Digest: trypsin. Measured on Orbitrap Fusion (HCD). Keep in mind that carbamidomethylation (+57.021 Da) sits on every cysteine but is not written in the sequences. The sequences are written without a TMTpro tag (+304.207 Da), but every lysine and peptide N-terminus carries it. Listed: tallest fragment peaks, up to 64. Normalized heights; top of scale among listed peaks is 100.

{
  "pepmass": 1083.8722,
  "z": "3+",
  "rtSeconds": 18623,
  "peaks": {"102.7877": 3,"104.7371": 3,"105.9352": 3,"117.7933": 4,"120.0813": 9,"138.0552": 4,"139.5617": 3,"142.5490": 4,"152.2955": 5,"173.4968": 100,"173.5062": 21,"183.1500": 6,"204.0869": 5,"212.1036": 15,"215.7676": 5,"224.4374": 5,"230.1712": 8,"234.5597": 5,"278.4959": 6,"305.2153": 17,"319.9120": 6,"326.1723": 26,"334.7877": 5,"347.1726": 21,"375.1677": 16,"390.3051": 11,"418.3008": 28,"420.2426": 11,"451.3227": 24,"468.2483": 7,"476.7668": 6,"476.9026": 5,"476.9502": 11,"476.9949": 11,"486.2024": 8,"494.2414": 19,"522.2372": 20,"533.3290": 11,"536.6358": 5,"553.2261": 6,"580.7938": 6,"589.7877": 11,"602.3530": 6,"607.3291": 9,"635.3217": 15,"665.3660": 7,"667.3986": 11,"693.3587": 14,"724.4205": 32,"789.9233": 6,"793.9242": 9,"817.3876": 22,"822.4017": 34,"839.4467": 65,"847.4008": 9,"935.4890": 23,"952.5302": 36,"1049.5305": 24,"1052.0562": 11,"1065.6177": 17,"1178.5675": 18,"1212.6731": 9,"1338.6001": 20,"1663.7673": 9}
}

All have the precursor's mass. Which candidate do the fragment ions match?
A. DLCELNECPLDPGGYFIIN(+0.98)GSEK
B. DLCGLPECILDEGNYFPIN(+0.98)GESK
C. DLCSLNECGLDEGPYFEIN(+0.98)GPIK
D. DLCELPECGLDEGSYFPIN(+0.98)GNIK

A: DLCELNECPLDPGGYFIIN(+0.98)GSEK. b and y ions matched: 18 for A, 9 for B, 4 for C and 6 for D.

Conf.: 99%
Fragment ions: 120.0813 = imm F, 212.1036 = int. PGG, 305.2153 = cleaved tag, 326.1723 = int. PLD, 375.1677 = int. PGGY, 420.2426 = b1, 451.3227 = y1, 468.2483 = y6-17^2+, 476.7668 = y6^2+, 486.2024 = int. CPLD, 522.2372 = int. PGGYF, 533.3290 = b2, 635.3217 = int. PGGYFI, 665.3660 = a3, 667.3986 = y3, 693.3587 = b3, 724.4205 = y4, 793.9242 = y12^2+, 822.4017 = b4, 839.4467 = y5, 935.4890 = b5, 952.5302 = y6, 1049.5305 = b6, 1065.6177 = y7, 1178.5675 = b7, 1212.6731 = y8, 1338.6001 = b8, 1663.7673 = b11